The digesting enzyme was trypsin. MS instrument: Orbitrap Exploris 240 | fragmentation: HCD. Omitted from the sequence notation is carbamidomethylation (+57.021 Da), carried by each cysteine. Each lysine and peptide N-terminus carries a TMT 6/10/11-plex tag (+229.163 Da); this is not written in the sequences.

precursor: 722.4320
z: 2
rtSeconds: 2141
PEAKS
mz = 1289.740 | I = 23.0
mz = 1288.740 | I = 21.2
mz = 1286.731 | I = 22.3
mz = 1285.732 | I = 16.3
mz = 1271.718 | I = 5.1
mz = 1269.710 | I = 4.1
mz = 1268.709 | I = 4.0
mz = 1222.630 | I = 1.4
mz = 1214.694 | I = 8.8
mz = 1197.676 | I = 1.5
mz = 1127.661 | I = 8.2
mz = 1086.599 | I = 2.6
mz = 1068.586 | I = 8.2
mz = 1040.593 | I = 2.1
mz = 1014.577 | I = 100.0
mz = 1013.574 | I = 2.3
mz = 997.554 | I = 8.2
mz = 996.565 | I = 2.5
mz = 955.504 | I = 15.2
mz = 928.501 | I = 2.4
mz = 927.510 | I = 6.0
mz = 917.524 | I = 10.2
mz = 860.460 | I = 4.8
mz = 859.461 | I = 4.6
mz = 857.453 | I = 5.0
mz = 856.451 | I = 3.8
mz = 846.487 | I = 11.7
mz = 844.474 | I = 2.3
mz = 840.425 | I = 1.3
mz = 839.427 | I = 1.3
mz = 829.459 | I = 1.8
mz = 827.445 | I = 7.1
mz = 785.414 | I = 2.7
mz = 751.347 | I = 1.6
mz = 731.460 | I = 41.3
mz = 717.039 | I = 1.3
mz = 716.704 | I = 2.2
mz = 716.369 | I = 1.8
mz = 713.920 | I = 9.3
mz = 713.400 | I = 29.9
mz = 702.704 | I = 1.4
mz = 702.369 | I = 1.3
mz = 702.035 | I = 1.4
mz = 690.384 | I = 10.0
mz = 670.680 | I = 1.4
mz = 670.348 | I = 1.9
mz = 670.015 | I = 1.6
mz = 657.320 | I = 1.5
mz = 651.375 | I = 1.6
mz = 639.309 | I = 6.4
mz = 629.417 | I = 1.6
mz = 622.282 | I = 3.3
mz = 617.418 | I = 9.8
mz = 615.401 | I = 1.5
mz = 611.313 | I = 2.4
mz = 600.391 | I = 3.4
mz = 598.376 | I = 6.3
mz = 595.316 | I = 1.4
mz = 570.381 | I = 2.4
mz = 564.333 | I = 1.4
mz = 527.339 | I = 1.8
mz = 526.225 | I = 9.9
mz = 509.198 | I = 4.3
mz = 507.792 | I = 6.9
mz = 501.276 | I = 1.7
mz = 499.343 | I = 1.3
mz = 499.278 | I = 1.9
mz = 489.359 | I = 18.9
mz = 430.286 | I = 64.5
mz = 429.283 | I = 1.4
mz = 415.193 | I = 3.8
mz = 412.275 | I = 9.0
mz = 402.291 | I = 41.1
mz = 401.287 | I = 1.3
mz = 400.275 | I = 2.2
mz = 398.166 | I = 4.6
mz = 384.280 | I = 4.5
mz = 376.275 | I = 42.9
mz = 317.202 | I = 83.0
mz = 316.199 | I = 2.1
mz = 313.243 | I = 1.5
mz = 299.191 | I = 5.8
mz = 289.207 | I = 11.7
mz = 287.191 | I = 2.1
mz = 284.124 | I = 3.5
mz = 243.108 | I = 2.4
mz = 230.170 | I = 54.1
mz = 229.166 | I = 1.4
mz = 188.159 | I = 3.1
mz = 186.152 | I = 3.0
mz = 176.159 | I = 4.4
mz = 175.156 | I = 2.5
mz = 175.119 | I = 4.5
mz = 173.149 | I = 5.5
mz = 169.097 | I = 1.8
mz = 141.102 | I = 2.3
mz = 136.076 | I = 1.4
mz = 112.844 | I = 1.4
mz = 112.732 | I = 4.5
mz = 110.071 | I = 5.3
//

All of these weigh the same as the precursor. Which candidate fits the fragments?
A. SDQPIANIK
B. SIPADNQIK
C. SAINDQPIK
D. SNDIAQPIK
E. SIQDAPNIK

The answer is SIPADNQIK, option B. Series b and y, matched ions: 7 for A, 18 for B, 7 for C, 7 for D and 10 for E.

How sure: confident
Marked peaks:
141.102  int(PA-CO)
169.097  int(PA)
230.170  whole tag
243.108  int(NQ)
284.124  int(PAD)
289.207  a1
317.202  b1
376.275  y1
398.166  int(PADN)
402.291  a2
412.275  b2-H2O
430.286  b2
489.359  y2
499.278  y7-NH3++
499.343  a3
507.792  y7++
526.225  int(PADNQ)
527.339  b3
564.333  y8++
570.381  a4
598.376  b4
600.391  y3-NH3
617.418  y3
639.309  int(PADNQI)
713.400  b5
713.920  precursor-NH3++
731.460  y4
827.445  b6
829.459  y5-NH3
846.487  y5
917.524  y6
927.510  a7
955.504  b7
996.565  y7-H2O
997.554  y7-NH3
1014.577  y7
1040.593  a8
1068.586  b8
1127.661  y8